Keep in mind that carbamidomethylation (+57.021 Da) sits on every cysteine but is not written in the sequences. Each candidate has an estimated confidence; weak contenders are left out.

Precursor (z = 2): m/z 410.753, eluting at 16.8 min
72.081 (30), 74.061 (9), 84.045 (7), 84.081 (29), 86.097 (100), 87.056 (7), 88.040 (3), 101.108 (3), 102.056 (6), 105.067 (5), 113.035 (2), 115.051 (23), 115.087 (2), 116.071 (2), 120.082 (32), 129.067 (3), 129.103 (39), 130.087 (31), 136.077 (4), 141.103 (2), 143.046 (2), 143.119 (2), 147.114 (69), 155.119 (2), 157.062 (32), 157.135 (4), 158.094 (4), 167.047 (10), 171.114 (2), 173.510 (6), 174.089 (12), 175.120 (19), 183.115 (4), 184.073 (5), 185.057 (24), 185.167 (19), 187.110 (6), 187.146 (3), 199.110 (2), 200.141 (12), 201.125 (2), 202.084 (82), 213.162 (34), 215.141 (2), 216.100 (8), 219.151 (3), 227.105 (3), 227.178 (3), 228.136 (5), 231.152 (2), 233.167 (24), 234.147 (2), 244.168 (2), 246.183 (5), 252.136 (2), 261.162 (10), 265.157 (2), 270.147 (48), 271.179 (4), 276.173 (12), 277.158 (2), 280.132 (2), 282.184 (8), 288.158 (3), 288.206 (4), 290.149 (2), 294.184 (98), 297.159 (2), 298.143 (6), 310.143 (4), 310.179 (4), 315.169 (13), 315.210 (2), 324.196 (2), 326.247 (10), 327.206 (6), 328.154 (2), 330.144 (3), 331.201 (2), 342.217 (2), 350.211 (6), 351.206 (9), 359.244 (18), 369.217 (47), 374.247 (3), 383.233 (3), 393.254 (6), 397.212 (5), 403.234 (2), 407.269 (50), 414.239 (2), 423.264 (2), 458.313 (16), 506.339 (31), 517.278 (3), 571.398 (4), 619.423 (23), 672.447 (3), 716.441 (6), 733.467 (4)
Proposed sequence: SNLVIFK
Confidence: confident, 99%
Modifications: none
Chemical formula: C39H65N9O10
Calculated mass: 819.4854 Da
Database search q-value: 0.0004
Protein's organism: Saccharomyces cerevisiae
Precursor neutral mass: 819.491 Da
Peak labels:
72.081: immonium V
84.081: immonium K-17
86.097: immonium L/I
87.056: immonium N
101.108: immonium K
120.082: immonium F
129.103: y1-18
130.087: y1-17
147.114: y1
174.089: a2
184.073: b2-18
185.057: b2-17
185.167: internal-LV-28
200.141: internal-NL-28
202.084: b2
213.162: internal-LV
228.136: internal-NL
233.167: internal-IF-28
261.162: internal-IF
276.173: y2-18
277.158: y2-17
294.184: y2
297.159: b3-18
298.143: b3-17
315.169: b3
326.247: internal-LVI
327.206: internal-NLV
397.212: b4-17
407.269: y3
414.239: b4
506.339: y4
619.423: y5
716.441: y6-17
733.467: y6

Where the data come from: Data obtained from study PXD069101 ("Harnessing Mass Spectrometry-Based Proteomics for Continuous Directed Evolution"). This one is from Saccharomyces cerevisiae. Sample details: method: nano C18 LC, Orbitrap Fusion DDA, label-free. Enzyme used for proteolysis: trypsin. Fragmentation mode: HCD.